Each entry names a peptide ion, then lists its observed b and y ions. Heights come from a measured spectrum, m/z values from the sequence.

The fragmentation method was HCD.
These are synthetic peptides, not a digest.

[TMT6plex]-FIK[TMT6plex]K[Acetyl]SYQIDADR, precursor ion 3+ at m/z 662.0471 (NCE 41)
175.119/100 <y1>; 181.095/2 <y3^2+>;
290.146/4 <y2>; 361.183/77 <y3>;
377.239/36 <b1>; 424.294/11 <b3^2+>;
476.210/8 <y4>; 490.323/13 <b2>;
509.347/13 <b4^2+>; 552.863/19 <b5^2+>;
589.294/5 <y5>; 634.394/10 <b6^2+>;
698.424/13 <b7^2+>; 717.353/3 <y6>;
747.909/2 <y10^2+>; 804.451/4 <y11^2+>;
812.479/7 <b9^2+>; 847.581/2 <b3>;
880.416/5 <y7>; 905.511/3 <b11^2+>;
967.448/9 <y8>; 1137.553/5 <y9>

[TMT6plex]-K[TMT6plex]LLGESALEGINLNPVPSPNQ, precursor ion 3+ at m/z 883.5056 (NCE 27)
147.076/12 <y1>; 261.119/3 <y2>;
358.172/55 <y3>; 445.204/7 <y4>;
542.257/95 <y5>; 635.910/3 <b8^2+>;
700.432/8 <b9^2+>; 728.942/7 <b10^2+>;
738.378/10 <y7>; 785.484/19 <b11^2+>;
842.506/38 <b12^2+>; 899.048/39 <b13^2+>;
956.069/100 <b14^2+>; 1004.596/14 <b15^2+>;
1054.130/52 <b16^2+>; 1146.172/6 <b18^2+>;
1251.720/4 <b20^2+>

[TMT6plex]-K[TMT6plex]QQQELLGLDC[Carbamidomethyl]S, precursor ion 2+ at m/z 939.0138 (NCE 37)
266.081/23 <y2>; 381.107/6 <y3>;
587.428/23 <b1>; 607.369/100 <b6^2+>;
663.911/40 <b7^2+>; 692.422/45 <b8^2+>;
715.487/9 <b2>; 748.964/4 <b9^2+>;
806.477/17 <b10^2+>; 843.545/9 <b3>;
971.604/11 <b4>; 1100.646/26 <b5>;
1213.730/11 <b6>; 1326.815/4 <b7>;
1383.836/2 <b8>

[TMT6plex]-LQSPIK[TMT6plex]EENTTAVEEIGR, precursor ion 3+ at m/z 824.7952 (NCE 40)
175.119/100 <y1>; 232.140/16 <y2>;
343.254/89 <b1>; 345.224/37 <y3>;
471.313/55 <b2>; 474.267/29 <y4>;
558.345/33 <b3>; 563.373/18 <b6^2+>;
603.310/22 <y5>; 627.895/17 <b7^2+>;
692.416/9 <b8^2+>; 702.378/17 <y6>;
749.438/16 <b9^2+>; 768.482/16 <b5>;
773.415/14 <y7>; 799.961/8 <b10^2+>;
850.485/20 <b11^2+>; 874.463/17 <y8>;
886.004/13 <b12^2+>; 935.538/11 <b13^2+>;
958.020/16 <y15^2+>; 975.511/16 <y9>;
1001.536/10 <y16^2+>; 1089.553/27 <y10>;
1218.596/18 <y11>; 1347.639/21 <y12>

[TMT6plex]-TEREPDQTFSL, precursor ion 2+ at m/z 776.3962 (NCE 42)
132.102/7 <y1>; 219.134/16 <y2>;
331.218/7 <b1>; 421.732/3 <b5^2+>;
460.260/12 <b2>; 479.246/100 <b6^2+>;
543.275/18 <b7^2+>; 593.799/11 <b8^2+>;
616.362/5 <b3>; 667.333/5 <b9^2+>;
710.849/3 <b10^2+>; 745.404/3 <b4>;
807.388/1 <y7>; 842.457/1 <b5>;
957.484/13 <b6>; 1085.542/2 <b7>;
1092.532/2 <y9>; 1186.590/2 <b8>

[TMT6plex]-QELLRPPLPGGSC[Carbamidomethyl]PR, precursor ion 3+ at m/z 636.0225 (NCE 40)
175.119/39 <y1>; 272.172/16 <y2>;
358.229/19 <b1>; 365.669/14 <y7^2+>;
432.202/3 <y3>; 435.274/26 <b5^2+>;
483.800/3 <b6^2+>; 487.271/46 <b2>;
519.263/18 <y10^2+>; 532.327/4 <b7^2+>;
576.256/4 <y5>; 588.869/15 <b8^2+>;
600.355/61 <b3>; 633.277/18 <y6>;
637.395/2 <b9^2+>; 653.856/3 <y12^2+>;
665.906/5 <b10^2+>; 694.417/12 <b11^2+>;
710.398/12 <y13^2+>; 713.440/26 <b4>;
730.330/90 <y7>; 737.933/14 <b12^2+>;
774.919/12 <y14^2+>; 817.948/7 <b13^2+>;
843.414/12 <y8>; 869.541/3 <b5>;
940.467/24 <y9>; 1037.520/100 <y10>

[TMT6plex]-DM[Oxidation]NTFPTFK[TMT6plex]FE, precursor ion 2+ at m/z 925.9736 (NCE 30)
345.197/72 <b1>; 492.233/14 <b2>;
499.281/2 <y6^2+>; 606.275/13 <b3>;
652.387/32 <y3>; 707.323/27 <b4>;
778.913/65 <b9^2+>; 799.455/21 <y4>;
852.447/50 <b10^2+>; 854.392/43 <b5>;
900.503/7 <y5>; 951.444/1 <b6>;
997.556/100 <y6>; 1052.492/4 <b7>;
1144.624/24 <y7>; 1245.672/9 <y8>;
1359.715/7 <y9>

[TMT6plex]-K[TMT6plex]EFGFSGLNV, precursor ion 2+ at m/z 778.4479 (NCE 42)
118.086/3 <y1>; 232.129/18 <y2>;
534.318/53 <b5^2+>; 577.834/67 <b6^2+>;
587.428/22 <b1>; 606.345/100 <b7^2+>;
662.887/11 <b8^2+>; 716.471/16 <b2>;
719.908/9 <b9^2+>; 863.539/8 <b3>;
920.561/13 <b4>; 1067.629/7 <b5>;
1154.661/6 <b6>; 1211.682/12 <b7>

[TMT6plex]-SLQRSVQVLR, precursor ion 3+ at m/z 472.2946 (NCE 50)
175.119/100 <y1>; 288.203/16 <y2>;
317.202/77 <b1>; 357.727/23 <b4^2+>;
401.243/15 <b5^2+>; 430.286/46 <b2>;
450.777/6 <b6^2+>; 514.806/5 <b7^2+>;
515.330/16 <y4>; 558.345/21 <b3>;
614.398/8 <y5>; 701.430/18 <y6>

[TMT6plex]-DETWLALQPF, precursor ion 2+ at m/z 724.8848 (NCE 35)
166.086/9 <y1>; 263.139/100 <y2>;
345.197/4 <b1>; 474.240/7 <b2>;
575.287/19 <b3>; 761.367/47 <b4>;
874.451/42 <b5>; 945.488/59 <b6>;
1058.572/17 <b7>; 1186.631/8 <b8>

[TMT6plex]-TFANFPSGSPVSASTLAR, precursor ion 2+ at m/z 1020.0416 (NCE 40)
175.119/44 <y1>; 246.156/7 <y2>;
331.218/70 <b1>; 359.240/8 <y3>;
460.288/13 <y4>; 478.286/57 <b2>;
547.320/8 <y5>; 549.323/56 <b3>;
618.357/16 <y6>; 663.366/100 <b4>;
705.389/10 <y7>; 804.457/2 <y8>;
810.435/44 <b5>; 901.510/24 <y9>;
907.488/2 <b6>; 988.542/6 <y10>;
994.520/4 <b7>; 1045.564/11 <y11>;
1051.541/6 <b8>; 1132.596/13 <y12>;
1138.573/14 <b9>; 1229.648/61 <y13>;
1334.694/2 <b11>; 1376.717/15 <y14>;
1490.760/11 <y15>; 1561.797/10 <y16>;
1708.865/7 <y17>; 1864.964/4 <b17>

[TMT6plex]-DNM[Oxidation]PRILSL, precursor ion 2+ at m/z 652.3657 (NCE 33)
132.102/6 <y1>; 219.134/40 <y2>;
332.218/7 <y3>; 345.197/100 <b1>;
430.218/28 <b5^2+>; 459.240/22 <b2>;
486.760/11 <b6^2+>; 543.302/26 <b7^2+>;
586.818/34 <b8^2+>; 606.275/46 <b3>;
698.456/35 <y6>; 845.491/4 <y7>;
959.534/23 <y8>; 1085.598/20 <b7>